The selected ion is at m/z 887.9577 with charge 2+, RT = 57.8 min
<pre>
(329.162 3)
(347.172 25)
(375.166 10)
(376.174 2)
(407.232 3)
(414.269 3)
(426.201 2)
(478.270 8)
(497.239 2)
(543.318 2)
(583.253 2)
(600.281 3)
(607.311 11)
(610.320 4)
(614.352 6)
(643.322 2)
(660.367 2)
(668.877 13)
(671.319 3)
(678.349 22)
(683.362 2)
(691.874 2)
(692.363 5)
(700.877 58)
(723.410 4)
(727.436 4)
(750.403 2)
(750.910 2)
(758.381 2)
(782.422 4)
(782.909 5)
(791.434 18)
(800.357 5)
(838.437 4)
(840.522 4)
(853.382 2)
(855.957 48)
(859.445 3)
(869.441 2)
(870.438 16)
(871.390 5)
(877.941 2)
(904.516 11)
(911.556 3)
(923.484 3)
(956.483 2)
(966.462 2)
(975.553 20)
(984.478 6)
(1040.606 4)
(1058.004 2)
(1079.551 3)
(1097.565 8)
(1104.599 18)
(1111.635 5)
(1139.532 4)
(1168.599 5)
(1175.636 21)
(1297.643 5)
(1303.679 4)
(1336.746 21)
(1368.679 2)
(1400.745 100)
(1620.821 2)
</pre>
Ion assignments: 347.17 is a(4)+ | 375.17 is b(4)+ | 407.23 is y(3)+ | 414.27 is y(4)-CH4SO+ | 426.20 is internal PQAE | 478.27 is y(4)+ | 497.24 is internal PQAEA | 543.32 is y(5)-CH4SO+ | 583.25 is b(6)-NH3+ | 600.28 is b(6)+ | 607.31 is y(5)+ | 610.32 is internal PQAEAL | 614.35 is y(6)-CH4SO+ | 643.32 is a(7)+ | 668.88 is y(13)-CH4SO++ | 671.32 is b(7)+ | 678.35 is y(6)+ | 691.87 is y(13)-H2O++ | 692.36 is y(13)-NH3++ | 700.88 is y(13)++ | 727.44 is y(7)-CH4SO+ | 791.43 is y(7)+ | 800.36 is b(8)+ | 840.52 is y(8)-CH4SO+ | 853.38 is b(9)-H2O+ | 855.96 is parent-CH4SO++ | 859.45 is y(16)++ | 871.39 is b(9)+ | 904.52 is y(8)+ | 911.56 is y(9)-CH4SO+ | 956.48 is a(10)+ | 966.46 is b(10)-H2O+ | 975.55 is y(9)+ | 984.48 is b(10)+ | 1079.55 is b(11)-H2O+ | 1097.57 is b(11)+ | 1104.60 is y(10)+ | 1111.64 is y(11)-CH4SO+ | 1168.60 is b(12)+ | 1175.64 is y(11)+ | 1297.64 is b(13)+ | 1336.75 is y(13)-CH4SO+ | 1368.68 is b(14)+ | 1400.75 is y(13)+ | 1620.82 is y(15)+
Top hit: GPGYPQAEALLAEAM[+15.9949]LK
ID confidence: confident
Formula: C79H127N19O25S | Explained intensity: 88% | Measured neutral mass: 1773.901 Da | Order not shown by the fragments: G3-Y4, P5-Q6, M15-K17

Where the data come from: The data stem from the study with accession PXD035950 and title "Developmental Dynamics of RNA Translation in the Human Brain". Source organism: Homo sapiens. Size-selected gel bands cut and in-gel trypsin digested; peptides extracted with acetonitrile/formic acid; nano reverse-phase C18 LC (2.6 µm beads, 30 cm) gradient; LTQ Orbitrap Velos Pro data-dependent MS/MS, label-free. Recorded for this sample: material: cerebral cortex; time: adult. Digestion was done with trypsin. Acquired on LTQ Orbitrap Velos with CID.